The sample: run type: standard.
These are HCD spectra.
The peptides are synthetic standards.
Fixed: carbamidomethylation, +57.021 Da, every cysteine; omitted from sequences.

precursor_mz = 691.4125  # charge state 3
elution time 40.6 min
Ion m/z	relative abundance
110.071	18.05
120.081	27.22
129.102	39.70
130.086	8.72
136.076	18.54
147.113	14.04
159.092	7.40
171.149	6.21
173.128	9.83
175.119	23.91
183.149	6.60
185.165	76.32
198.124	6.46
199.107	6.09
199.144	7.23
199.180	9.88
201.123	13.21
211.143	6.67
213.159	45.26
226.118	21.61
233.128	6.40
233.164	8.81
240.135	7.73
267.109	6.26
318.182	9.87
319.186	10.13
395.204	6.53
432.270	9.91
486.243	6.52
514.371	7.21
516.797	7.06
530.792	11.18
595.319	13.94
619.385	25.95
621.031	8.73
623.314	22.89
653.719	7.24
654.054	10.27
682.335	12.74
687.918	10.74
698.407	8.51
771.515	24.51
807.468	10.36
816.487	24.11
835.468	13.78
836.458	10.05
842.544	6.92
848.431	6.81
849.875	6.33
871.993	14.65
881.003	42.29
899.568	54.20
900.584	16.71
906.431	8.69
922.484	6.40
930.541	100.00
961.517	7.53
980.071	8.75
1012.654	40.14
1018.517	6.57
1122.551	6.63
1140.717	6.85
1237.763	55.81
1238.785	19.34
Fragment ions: H immonium 110.071, VV-28 internal 171.149, TV-28 internal 173.128, y1 175.119, a2 185.165, PQ-28 internal 198.124, VV internal 199.144, TV internal 201.123, b2 213.159, PQ internal 226.118, EH internal 267.109, KEH internal 395.204, y4 514.371, b9^2 530.792, y12^2 619.385, y18^3 653.719, y18^3 isotope 654.054, y13^2 687.918, b6 698.407, y7 771.515, y15-18^2 807.468, y15^2 816.487, b7 835.468, y8 842.544, y16-18^2 871.993, y16^2 881.003, y9 899.568, y17^2 930.541, y18^2 980.071, y10 1012.654, y11 1140.717, y12 1237.763
First choice: LVVEKEHPQLGAGTVLLLR (prob. 99%)
Formula: C94H162N26O26; Calculated monoisotopic mass: 2071.2154 Da; Matched intensity: 67%; Neutral mass: 2071.216 Da; Order taken from the database: K5-E6, G13-V15